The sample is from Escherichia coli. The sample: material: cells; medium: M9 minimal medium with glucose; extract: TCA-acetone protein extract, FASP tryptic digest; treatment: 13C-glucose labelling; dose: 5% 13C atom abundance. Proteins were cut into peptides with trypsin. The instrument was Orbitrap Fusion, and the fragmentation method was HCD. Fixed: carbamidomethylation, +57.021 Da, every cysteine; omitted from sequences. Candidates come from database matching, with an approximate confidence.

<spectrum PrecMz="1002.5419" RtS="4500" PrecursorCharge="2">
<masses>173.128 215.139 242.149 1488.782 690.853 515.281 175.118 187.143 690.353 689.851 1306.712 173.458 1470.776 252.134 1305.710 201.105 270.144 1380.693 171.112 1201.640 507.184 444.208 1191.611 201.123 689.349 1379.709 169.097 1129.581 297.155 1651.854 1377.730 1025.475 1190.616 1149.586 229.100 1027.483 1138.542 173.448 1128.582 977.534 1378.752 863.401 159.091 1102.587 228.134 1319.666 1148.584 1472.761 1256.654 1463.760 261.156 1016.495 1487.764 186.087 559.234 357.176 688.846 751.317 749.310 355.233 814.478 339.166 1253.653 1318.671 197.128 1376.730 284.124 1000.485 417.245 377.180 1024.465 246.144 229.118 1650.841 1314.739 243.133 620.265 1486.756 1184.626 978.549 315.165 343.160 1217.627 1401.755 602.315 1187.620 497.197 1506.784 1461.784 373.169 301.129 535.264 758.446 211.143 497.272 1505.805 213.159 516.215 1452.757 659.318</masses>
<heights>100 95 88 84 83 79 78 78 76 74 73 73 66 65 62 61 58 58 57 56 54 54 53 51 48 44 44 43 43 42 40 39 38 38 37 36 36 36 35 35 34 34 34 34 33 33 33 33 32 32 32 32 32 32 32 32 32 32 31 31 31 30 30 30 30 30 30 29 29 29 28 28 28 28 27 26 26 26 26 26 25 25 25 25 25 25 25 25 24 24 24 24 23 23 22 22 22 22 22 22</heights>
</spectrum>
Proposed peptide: VAALGSEAGGTLYGLQVLER (99%)
PTMs: none; Share of listed intensity explained: 18%; Bond coverage: 10 of 19; Species: Escherichia coli
Labelled peaks: 242.149 -> b3 | 1488.782 -> b16 | 175.118 -> y1 | 1306.712 -> y12 13C | 1305.710 -> y12 | 171.112 -> b2 | 1191.611 -> b13 13C | 1190.616 -> b13 | 977.534 -> y8 | 1487.764 -> y14-H2O | 355.233 -> b4 | 814.478 -> y7 | 417.245 -> y3 | 1505.805 -> y14